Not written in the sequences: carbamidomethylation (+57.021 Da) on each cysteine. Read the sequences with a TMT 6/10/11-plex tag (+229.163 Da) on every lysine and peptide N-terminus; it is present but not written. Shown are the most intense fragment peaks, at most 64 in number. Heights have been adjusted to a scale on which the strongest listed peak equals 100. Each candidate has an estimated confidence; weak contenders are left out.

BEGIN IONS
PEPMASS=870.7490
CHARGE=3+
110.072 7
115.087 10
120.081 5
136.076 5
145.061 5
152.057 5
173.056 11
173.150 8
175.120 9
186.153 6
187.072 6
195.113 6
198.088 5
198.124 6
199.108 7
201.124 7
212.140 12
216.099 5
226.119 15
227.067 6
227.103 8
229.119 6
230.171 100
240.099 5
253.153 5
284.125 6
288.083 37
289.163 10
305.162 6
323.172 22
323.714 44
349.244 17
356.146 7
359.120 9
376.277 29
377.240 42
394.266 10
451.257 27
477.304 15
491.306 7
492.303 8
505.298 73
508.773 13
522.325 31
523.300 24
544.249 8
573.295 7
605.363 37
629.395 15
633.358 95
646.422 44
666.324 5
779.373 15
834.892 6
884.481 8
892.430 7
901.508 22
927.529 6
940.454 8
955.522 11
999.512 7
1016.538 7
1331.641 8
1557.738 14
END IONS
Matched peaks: y1 376.28; y4 646.42; y4++ 323.71; b1 377.24; b2 505.30; b3 633.36; b6 955.52; y4-NH3 629.40; y7-H3PO4 901.51; y7-H3PO4++ 451.26; y8-H3PO4 1016.54; y8-H3PO4++ 508.77; y9-H3PO4++ 573.30; y11-H3PO4 1331.64; y11-H3PO4++ 666.32; y13-H3PO4 1557.74; y13-H3PO4++ 779.37; y16-H3PO4++ 940.45; a1 349.24; a2 477.30; a3 605.36; a6 927.53; internal DG-CO 145.06; internal DG 173.06; internal EG 187.07; internal PP 195.11; internal QP-CO 198.12; internal PE-CO 199.11; internal QP 226.12; internal PE 227.10; internal PEG 284.13; internal QPP 323.17; imm. F 120.08; tag ion 230.17
Possible identities:
- FQQPPQPEGEEDAS[Phospho]DGGRK [0.99]
Theoretical neutral mass: 2609.2165 Da; Precursor error: +3.3 ppm; Protein: RNA cytosine C(5)-methyltransferase NSUN2 (Nsun2, Q1HFZ0); Location: 10-28; Measured neutral mass: 2609.225 Da

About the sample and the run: Sampled organism(s): Mus musculus. The sample: strain: C57BL/6J; material: pancreatic islets.